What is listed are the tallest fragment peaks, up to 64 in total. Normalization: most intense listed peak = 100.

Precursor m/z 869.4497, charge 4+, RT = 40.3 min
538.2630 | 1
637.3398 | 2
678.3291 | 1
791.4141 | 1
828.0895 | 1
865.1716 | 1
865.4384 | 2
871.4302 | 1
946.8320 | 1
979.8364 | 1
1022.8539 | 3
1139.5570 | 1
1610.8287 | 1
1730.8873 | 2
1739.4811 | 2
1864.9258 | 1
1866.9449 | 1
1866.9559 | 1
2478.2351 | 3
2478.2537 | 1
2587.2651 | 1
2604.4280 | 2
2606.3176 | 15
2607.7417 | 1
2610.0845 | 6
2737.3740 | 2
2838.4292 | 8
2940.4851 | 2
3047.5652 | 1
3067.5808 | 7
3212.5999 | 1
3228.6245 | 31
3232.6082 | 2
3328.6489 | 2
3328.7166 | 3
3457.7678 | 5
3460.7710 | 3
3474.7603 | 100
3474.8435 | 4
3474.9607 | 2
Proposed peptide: FVYQVTMKPEVANKNDIKTENAYLDISSEK - strong, 90%
Formula: C154H244N38O51S | Bonds covered: 11 of 29 | Precursor neutral mass: 3473.770 Da | Residues whose order the peaks leave open: F1-V2, Y3-Q4, P9-D16, I17-E20, N21-Y23, D25-E29
Fragment ions:
538.2630 | 1 "b4"
637.3398 | 2 "b5"
678.3291 | 1 "y6"
791.4141 | 1 "y7"
828.0895 | 1 "none"
865.1716 | 1 "none"
865.4384 | 2 "none"
871.4302 | 1 "none"
946.8320 | 1 "none"
979.8364 | 1 "y26 3+"
1022.8539 | 3 "none"
1139.5570 | 1 "y10"
1610.8287 | 1 "y14"
1730.8873 | 2 "none"
1739.4811 | 2 "none"
1864.9258 | 1 "b16"
1866.9449 | 1 "none"
1866.9559 | 1 "none"
2478.2351 | 3 "y22"
2478.2537 | 1 "none"
2587.2651 | 1 "none"
2604.4280 | 2 "none"
2606.3176 | 15 "y23"
2607.7417 | 1 "none"
2610.0845 | 6 "none"
2737.3740 | 2 "y24"
2838.4292 | 8 "y25"
2940.4851 | 2 "none"
3047.5652 | 1 "y27-H2O"
3067.5808 | 7 "none"
3212.5999 | 1 "none"
3228.6245 | 31 "y28"
3232.6082 | 2 "none"
3328.6489 | 2 "b29"
3328.7166 | 3 "none"
3457.7678 | 5 "none"
3460.7710 | 3 "none"
3474.7603 | 100 "precursor"
3474.8435 | 4 "none"
3474.9607 | 2 "none"

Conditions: Organism of origin: Chryseobacterium nematophagum. Conditions of this sample: material: culture supernatant (secreted proteins); genotype: wild type; time: overnight culture; extract: TCA precipitation. Cleavage enzyme: trypsin. The instrument in this experiment was timsTOF HT.